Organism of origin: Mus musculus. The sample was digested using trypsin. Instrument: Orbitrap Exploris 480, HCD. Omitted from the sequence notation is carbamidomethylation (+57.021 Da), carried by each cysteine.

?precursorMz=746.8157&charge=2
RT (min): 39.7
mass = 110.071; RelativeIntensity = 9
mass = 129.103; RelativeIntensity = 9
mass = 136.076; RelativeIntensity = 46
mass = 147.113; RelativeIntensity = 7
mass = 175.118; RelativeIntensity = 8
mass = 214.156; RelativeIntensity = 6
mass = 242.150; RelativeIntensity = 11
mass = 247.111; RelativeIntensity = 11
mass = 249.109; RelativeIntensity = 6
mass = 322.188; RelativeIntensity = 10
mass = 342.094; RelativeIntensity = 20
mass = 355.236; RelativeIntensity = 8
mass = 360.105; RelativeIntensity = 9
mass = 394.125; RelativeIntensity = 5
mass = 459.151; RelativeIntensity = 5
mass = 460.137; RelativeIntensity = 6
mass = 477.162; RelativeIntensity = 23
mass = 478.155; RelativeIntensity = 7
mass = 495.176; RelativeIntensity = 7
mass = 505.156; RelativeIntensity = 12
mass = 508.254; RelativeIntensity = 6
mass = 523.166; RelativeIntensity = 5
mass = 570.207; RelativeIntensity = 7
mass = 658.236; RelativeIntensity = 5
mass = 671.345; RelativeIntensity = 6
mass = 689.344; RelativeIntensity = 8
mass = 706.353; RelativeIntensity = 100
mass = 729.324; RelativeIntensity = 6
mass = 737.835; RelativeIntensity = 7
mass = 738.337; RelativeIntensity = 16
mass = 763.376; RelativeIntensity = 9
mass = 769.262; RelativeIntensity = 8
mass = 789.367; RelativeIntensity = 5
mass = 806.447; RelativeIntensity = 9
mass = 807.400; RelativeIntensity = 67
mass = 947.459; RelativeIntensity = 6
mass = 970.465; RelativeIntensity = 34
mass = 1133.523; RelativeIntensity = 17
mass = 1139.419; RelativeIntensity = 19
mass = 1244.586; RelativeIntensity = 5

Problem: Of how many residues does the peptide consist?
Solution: Peptide length = 12 residues.

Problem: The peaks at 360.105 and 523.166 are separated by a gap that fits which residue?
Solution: The two peaks differ by 163.061; this matches tyrosine (Y), residue mass 163.063.

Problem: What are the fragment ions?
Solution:
- Imm-Y, 136.076
- y1, 175.118
- y2, 322.188
- b3-H2O, 342.094
- b3, 360.105
- internal N(+0.98)DY, 394.125
- a4, 495.176
- b4-H2O, 505.156
- y4, 508.254
- b4, 523.166
- y6, 706.353
- b6-H2O, 769.262
- y7, 807.400
- y8, 970.465
- y9, 1133.523

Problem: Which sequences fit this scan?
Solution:
1. EN(+0.98)DYYTPTGEFR (95%)